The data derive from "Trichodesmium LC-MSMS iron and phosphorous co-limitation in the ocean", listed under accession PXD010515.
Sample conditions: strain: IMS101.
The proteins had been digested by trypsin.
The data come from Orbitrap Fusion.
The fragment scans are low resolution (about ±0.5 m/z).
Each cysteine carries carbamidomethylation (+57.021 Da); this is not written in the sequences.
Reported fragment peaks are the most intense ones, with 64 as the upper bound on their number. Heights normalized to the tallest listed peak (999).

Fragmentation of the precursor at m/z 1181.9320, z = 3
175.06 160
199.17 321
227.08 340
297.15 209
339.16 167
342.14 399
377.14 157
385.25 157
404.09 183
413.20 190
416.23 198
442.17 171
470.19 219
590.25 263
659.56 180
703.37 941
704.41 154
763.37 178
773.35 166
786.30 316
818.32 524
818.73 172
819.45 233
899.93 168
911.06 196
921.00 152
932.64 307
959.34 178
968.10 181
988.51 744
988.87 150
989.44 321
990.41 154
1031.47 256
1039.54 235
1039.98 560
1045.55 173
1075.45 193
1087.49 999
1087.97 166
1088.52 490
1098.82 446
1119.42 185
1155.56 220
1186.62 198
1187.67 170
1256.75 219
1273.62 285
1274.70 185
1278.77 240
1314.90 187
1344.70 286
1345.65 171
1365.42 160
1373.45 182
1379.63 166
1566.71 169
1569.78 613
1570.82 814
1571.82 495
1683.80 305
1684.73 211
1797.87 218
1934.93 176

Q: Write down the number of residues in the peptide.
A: The peptide has 35 residues.

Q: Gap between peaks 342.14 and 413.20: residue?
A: Gap of 71.06 observed, consistent with residue mass 71.04 for alanine (A).

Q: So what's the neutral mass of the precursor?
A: That works out to 3542.774 Da: (m/z − 1.00728) × 3.

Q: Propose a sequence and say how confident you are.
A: {"ILDAGCGTGSSTDYLVHLNPQASVVGIDLSSGALR": "99%"}

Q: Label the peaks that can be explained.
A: y1 (175.06), a2 (199.17), b2 (227.08), b3 (342.14), b4 (413.20), y4 (416.23), a5 (442.17), b5 (470.19), y6 (590.25), y7 (703.37), y7 iso1 (704.41), y8 (818.32), y10 (988.51), y11 (1087.49), y22^2 (1155.56), y12 (1186.62), y12 iso1 (1187.67), y13 (1273.62), y13 iso1 (1274.70), b25^2 (1278.77), y14 (1344.70), y14 iso1 (1345.65), y31^2 (1566.71), y16 (1569.78), y17 (1683.80), y17 iso1 (1684.73)

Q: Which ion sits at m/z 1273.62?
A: The ion y13 accounts for m/z 1273.62: the last 13 residues (SVVGIDLSSGALR), charge 1+.

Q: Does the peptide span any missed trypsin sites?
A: None present.

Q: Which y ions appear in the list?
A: y1, y4, y6, y7, y8, y10, y11, y12, y13, y14, y16, y17, y22 and y31.

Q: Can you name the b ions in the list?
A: b2, b3, b4, b5 and b25.